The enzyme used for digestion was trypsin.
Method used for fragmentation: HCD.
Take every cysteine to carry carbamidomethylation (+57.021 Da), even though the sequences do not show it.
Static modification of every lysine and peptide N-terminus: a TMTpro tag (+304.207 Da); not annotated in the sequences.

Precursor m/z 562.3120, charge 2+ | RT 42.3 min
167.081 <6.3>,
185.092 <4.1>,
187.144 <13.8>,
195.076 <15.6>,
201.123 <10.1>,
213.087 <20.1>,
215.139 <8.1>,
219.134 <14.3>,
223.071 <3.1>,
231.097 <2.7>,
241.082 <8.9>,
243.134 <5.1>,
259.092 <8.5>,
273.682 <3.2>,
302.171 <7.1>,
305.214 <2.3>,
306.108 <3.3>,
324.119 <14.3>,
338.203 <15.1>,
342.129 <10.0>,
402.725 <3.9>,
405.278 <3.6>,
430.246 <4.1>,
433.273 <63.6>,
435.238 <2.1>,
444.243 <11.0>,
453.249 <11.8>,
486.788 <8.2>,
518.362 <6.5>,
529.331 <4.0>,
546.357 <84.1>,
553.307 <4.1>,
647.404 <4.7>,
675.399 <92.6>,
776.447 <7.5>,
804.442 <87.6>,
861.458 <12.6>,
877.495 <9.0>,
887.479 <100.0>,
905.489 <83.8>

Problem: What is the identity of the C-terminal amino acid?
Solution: Serine [S].

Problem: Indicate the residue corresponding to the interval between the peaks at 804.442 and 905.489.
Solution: The gap is 101.047, which matches threonine (T), residue mass 101.048.

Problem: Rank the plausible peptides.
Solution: QIEETLS (very high)

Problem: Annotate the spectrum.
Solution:
887.479 → b(5)-H2O
675.399 → b(3)
804.442 → b(4)
546.357 → b(2)
905.489 → b(5)
433.273 → b(1)
213.087 → int(ET-H2O)
219.134 → y(2)
187.144 → int(TL-CO)
201.123 → y(2)-H2O
877.495 → a(5)
241.082 → int(EE-H2O)
259.092 → int(EE)
215.139 → int(TL)
776.447 → a(4)
302.171 → y(3)-H2O
518.362 → a(2)
243.134 → int(IE)
647.404 → a(3)
553.307 → precursor-H2O^2
529.331 → b(2)-NH3
405.278 → a(1)
231.097 → int(ET)
305.214 → intact tag

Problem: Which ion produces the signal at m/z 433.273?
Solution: Assignment for m/z 433.273: b(1), i.e. the first residue (Q), charge 1+.

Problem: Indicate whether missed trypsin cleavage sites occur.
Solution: The peptide contains none.